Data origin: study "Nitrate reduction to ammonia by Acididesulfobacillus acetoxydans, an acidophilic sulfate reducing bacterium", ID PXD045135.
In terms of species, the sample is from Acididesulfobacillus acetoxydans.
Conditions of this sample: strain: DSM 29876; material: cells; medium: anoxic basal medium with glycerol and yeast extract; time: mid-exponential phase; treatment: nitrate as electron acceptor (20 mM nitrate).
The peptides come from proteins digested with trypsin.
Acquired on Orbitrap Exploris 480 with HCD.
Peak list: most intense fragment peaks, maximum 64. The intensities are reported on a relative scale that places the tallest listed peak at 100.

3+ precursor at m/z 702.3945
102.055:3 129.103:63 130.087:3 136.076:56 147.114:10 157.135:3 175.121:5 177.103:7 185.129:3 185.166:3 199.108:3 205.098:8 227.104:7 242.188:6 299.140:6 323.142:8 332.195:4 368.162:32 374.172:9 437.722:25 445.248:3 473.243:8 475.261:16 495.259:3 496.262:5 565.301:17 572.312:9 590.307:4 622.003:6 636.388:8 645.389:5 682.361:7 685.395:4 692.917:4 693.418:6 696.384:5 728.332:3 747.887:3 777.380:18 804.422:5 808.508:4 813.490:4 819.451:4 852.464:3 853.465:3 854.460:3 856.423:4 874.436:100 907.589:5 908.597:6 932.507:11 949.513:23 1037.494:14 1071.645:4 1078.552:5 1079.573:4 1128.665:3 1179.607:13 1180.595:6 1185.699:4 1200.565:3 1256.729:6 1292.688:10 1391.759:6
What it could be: {"LKPEFVVITEPTDGKIYR": "near certain"}
Monoisotopic mass: 2104.1568 Da
Precursor error: +2.3 ppm
Cleavages seen: 10 of 17
Protein match: M20/DapE protein YgeY (DEACI_0290, A0A8S0W5B2)
Protein's organism: Acididesulfobacillus acetoxydans
Observed mass: 2104.162 Da
Fragment ions:
immonium E: 102.06
immonium Y: 136.08
y1: 175.12
b2: 242.19
PEF internal: 374.17
PEFV internal: 473.24
y8++: 475.26
PEFVV internal: 572.31
y10++: 590.31
y16+++: 622.00
y5: 636.39
PEFVVI internal: 685.40
y12++: 696.38
b7: 813.49
y14++: 819.45
y7: 852.46
y16++: 932.51
y8: 949.51
y9: 1078.55
y10: 1179.61
y11: 1292.69
y12: 1391.76
Looks chimeric with: GFYYPPDPASYK [z=2] - y1 147.11, b2 205.10, b3 368.16, y5 565.30, y7 777.38, y8 874.44, y9 1037.49, y10 1200.57